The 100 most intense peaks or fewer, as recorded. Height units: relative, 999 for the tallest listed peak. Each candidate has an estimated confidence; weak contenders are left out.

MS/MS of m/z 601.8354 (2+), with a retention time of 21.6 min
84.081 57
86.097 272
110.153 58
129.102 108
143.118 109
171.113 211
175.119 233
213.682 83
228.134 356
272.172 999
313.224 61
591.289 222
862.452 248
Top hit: VAGLPLQHDPR (confidence 99%)
Modified residues: none
Monoisotopic mass: 1201.6568 Da
Precursor mass error: -0.4 ppm
Explained intensity: 88%
Cleavages seen: 5 of 10
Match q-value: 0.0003
Annotated peaks: 175.12 is y1; 272.17 is y2; 862.45 is y7; 171.11 is b2; 228.13 is b3; 143.12 is a2; 591.29 is PLQHD internal; 86.10 is Imm-L/I

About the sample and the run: This one is from Microbacterium sp. Sample details: strain: HG3. The proteins underwent trypsin digestion. MS used: Q Exactive HF.